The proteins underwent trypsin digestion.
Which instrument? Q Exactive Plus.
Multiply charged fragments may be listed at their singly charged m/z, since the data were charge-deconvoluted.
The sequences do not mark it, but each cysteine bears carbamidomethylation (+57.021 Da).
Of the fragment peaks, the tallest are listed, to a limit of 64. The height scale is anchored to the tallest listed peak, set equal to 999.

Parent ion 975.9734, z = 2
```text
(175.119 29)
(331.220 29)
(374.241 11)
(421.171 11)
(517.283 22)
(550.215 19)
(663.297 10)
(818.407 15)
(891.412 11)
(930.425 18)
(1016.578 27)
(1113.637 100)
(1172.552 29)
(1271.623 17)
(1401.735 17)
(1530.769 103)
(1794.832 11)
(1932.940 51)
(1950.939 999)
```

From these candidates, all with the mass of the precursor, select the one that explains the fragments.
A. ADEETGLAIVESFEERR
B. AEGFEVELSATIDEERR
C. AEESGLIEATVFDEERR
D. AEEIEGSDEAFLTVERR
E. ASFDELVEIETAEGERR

Answer: E
The number of matched b and y ions is 3 for A, 2 for B, 2 for C, 2 for D and 10 for E.

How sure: firm
Fragment ions: 1950.939 -> parent, 1530.769 -> y13, 1172.552 -> y10-NH3, 175.119 -> y1, 331.220 -> y2, 517.283 -> y4, 550.215 -> b5, 930.425 -> y8-NH3, 1401.735 -> y12, 1271.623 -> y11-NH3, 818.407 -> y7, 891.412 -> b8, 421.171 -> b4, 663.297 -> b6